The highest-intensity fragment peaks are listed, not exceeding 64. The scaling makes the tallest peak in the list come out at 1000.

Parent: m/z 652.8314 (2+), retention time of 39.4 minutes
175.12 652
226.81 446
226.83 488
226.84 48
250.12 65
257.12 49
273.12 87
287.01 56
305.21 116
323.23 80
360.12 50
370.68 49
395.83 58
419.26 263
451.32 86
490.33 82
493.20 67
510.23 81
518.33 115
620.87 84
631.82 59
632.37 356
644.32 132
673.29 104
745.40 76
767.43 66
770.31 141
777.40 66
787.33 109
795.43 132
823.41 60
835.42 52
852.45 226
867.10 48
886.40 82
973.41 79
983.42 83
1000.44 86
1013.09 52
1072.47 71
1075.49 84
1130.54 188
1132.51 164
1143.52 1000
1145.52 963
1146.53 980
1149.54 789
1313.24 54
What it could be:
- [TMTpro]-NVNYGYDR (very high, 99%)
Modified residues: a TMTpro tag on the N-terminus
Bonds covered: 6 of 7
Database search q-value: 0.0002
Species: Bdellovibrio bacteriovorus
Labelled peaks: y1+ = 175.12, y2-NH3+ = 273.12, intact tag = 305.21, b1+ = 419.26, a2+ = 490.33, y4-NH3+ = 493.20, y4+ = 510.23, b2+ = 518.33, b3+ = 632.37, prec-NH3++ = 644.32, y5+ = 673.29, y6-NH3+ = 770.31, y6+ = 787.33, b4+ = 795.43, b5-NH3+ = 835.42, b5+ = 852.45, y7+ = 886.40, b7+ = 1130.54

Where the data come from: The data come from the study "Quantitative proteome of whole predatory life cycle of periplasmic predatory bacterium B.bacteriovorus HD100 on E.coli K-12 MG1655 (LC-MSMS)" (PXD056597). The biological source of the sample is Bdellovibrio bacteriovorus HD100. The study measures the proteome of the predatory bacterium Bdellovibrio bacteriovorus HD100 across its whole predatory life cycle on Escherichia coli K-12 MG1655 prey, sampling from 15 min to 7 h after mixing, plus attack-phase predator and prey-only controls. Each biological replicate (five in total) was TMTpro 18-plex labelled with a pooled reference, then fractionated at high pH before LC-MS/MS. Sample details: strain: HD100 and K-12 MG1655; material: cell pellet; genotype: wild type; medium: Ca/HEPES buffer. Digested with trypsin. Mass spectrometer used: Orbitrap Fusion Lumos.